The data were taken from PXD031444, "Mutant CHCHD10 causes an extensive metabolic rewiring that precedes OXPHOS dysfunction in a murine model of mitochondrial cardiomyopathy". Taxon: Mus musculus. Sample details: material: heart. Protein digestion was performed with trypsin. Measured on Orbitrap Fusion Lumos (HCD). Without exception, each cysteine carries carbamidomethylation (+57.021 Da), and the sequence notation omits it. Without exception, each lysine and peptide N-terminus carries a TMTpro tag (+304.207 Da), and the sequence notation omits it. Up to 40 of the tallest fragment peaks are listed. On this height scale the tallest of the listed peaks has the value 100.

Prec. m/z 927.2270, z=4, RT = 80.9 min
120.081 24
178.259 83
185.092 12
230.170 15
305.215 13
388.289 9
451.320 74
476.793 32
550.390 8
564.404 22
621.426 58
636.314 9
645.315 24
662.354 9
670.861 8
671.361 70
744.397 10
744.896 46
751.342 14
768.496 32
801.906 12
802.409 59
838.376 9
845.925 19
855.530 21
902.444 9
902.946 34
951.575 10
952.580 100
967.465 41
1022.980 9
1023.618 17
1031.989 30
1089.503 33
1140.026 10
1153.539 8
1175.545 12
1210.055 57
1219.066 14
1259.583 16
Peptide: SEDDSAKFDSNEEDTASVFAPSFGLK, 0.90
Modified residues: only the fixed ones
Monoisotopic mass: 3704.8515 Da
Precursor error: +7.4 ppm
Share of listed intensity explained: 82%
Taxon: Mus musculus
Residues whose order the peaks leave open: S1-D3, A6-K7, V18-F19
Fragment annotation:
m/z 952.580: y(6)
m/z 451.320: y(1)
m/z 671.361: b(7)^2+
m/z 802.409: b(9)^2+
m/z 621.426: y(3)
m/z 1210.055: b(17)-H2O^2+
m/z 744.896: b(8)^2+
m/z 967.465: b(12)^2+
m/z 902.946: b(11)^2+
m/z 1089.503: b(14)^2+
m/z 768.496: y(4)
m/z 476.793: y(6)^2+
m/z 1031.989: b(13)^2+
m/z 120.081: imm. F
m/z 564.404: y(2)
m/z 855.530: y(5)
m/z 845.925: b(10)^2+
m/z 1023.618: y(7)
m/z 1259.583: b(18)-H2O^2+
m/z 751.342: b(4)
m/z 1219.066: b(17)^2+
m/z 305.215: cleaved tag
m/z 185.092: PS internal
m/z 1175.545: b(16)^2+
m/z 1140.026: b(15)^2+
m/z 838.376: b(5)
m/z 636.314: b(3)
m/z 662.354: b(7)-H2O^2+
m/z 1022.980: b(13)-H2O^2+